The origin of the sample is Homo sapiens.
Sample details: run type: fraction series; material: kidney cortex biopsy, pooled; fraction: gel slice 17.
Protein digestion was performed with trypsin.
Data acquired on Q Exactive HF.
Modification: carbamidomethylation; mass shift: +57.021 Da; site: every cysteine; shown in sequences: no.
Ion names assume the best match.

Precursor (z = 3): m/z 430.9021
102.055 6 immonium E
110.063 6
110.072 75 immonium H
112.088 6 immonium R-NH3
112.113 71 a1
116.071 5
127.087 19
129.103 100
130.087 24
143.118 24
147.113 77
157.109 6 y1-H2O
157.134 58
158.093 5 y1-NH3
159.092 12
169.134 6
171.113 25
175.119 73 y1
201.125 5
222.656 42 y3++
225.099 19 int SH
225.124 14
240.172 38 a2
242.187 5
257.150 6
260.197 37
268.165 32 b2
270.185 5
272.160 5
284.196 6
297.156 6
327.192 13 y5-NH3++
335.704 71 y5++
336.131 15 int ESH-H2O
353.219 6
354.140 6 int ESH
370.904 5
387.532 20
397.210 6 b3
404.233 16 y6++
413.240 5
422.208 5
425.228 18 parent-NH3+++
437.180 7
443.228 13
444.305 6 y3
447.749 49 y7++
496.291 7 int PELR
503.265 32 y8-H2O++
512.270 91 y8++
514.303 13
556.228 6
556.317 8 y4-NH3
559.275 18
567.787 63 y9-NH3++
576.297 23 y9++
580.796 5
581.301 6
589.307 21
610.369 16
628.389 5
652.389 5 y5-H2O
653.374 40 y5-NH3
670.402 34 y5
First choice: [Delta:H(2)C(2)]-IQESHPELRR
ID confidence: high, 90%
PTMs: an acetaldehyde adduct on the N-terminus | Precursor mass error: +0.3 ppm | Share of listed intensity explained: 60% | Protein match: Sideroflexin-1 (SFXN1, Q9H9B4) | Residues: 306-315 | Taxon: Homo sapiens | Residues the ladder does not order: P6-E7, L8-R9